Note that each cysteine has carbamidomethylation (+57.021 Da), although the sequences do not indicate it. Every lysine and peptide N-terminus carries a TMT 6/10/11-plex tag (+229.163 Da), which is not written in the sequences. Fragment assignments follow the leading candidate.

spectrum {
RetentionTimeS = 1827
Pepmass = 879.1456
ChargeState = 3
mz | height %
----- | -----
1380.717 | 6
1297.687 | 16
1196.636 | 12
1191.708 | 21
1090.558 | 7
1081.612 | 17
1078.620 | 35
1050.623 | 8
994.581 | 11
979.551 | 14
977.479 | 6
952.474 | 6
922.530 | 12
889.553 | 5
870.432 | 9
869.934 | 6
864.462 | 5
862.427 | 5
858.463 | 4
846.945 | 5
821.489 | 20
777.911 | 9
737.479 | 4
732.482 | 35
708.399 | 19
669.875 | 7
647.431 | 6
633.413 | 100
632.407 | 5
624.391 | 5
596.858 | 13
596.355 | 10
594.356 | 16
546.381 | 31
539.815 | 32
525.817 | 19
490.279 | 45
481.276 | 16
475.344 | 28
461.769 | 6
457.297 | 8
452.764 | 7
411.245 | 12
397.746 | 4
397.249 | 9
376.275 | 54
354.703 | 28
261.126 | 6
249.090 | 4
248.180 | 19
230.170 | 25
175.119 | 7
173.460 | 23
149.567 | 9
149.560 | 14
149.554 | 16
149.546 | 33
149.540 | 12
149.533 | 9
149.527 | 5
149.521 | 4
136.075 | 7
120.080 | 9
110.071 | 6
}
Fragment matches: 110.071 immonium H, 120.080 immonium F, 230.170 cleaved tag, 249.090 int M[+15.9949]T, 261.126 int LM[+15.9949], 354.703 b4++, 376.275 y1, 411.245 b5++, 452.764 b6-H2O++, 457.297 b2, 461.769 b6++, 475.344 y2, 481.276 b7-H2O++, 490.279 b7++, 539.815 b8++, 546.381 y3, 594.356 b3, 596.355 b9++, 596.858 b9++ 13C, 633.413 y4, 669.875 b10++, 708.399 b4, 732.482 y5, 777.911 b12++, 821.489 b5, 869.934 b14-H2O++, 870.432 b14-NH3++, 922.530 b6, 952.474 b15++, 979.551 b7, 994.581 y7, 1050.623 a8, 1078.620 b8, 1081.612 y8, 1191.708 b9, 1196.636 y9, 1297.687 y10, 1380.717 y11-CH4SO
Putative IDs:
1. NLHNITGVLM[+15.9949]TDSDFVSAVK [firm]
PTMs: oxidation on M10; Formula: C110[13C]8H193N27[15N]2O36S; Theoretical neutral mass: 2634.4093 Da; Explained intensity: 74%; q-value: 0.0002; Protein: A-kinase anchor protein 4 (AKAP4, Q5JQC9); Location: 389-408; Protein's organism: Homo sapiens; Neutral mass: 2634.415 Da

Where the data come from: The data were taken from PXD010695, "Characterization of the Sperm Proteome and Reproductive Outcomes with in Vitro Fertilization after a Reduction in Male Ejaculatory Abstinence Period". The analysed material came from Homo sapiens. Sample conditions: material: sperm from semen; clinical group: normal. Proteins were proteolysed with trypsin. Data were collected with HCD fragmentation on Orbitrap Fusion.